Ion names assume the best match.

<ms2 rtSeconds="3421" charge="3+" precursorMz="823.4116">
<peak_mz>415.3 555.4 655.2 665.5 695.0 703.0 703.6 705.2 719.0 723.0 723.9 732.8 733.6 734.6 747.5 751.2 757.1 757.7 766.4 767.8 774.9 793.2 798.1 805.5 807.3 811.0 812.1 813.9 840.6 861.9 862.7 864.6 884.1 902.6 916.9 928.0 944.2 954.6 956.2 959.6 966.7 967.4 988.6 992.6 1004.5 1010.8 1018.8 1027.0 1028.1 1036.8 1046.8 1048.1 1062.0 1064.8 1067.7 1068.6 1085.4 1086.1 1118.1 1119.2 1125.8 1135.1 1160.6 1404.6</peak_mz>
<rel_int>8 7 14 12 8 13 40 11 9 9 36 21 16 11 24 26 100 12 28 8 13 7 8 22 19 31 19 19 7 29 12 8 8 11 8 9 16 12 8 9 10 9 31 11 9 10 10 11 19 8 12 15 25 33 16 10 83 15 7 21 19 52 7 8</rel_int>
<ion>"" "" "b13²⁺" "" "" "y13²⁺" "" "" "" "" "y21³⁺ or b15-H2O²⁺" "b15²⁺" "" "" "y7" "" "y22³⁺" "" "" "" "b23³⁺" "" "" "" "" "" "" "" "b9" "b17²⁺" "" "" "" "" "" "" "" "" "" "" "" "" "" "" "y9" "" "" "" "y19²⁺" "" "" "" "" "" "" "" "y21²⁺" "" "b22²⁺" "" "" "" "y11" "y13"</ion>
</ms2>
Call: SIVGGSDHSSHPFGVQEPGVFISK [moderate, 80%]

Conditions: The sample material stems from Homo sapiens. Experimental condition: strain: PC-3; material: cells; health: lung adenocarcinoma. Protease for the digest: trypsin. Spectra from LTQ Orbitrap, fragmentation method CID. Fragment tolerance: 0.5 m/z.